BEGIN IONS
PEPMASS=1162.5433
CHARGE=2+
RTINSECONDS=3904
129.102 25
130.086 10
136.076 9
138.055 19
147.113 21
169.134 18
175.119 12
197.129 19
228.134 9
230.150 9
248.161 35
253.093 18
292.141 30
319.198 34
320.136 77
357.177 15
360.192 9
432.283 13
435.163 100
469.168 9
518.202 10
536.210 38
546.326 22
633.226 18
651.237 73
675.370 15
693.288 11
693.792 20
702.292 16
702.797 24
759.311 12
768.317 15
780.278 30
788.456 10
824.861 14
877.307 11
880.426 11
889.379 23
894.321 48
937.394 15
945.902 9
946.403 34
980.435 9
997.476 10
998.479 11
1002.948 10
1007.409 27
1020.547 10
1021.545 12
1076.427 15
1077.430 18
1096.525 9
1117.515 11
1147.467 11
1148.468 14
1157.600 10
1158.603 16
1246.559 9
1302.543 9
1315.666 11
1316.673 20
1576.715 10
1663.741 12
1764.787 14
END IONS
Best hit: SLPVYTSGSSVEYQC(+57.02)QSLYR, likely, 80%; else another sequence or form, long shot, 20%
Peak assignments: Y immonium (136.08), y1 (175.12), y8 (1117.52), y9 (1246.56), y13 (1576.72), y14 (1663.74), y15 (1764.79)

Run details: Protease used: trypsin. Setup: Q Exactive, HCD.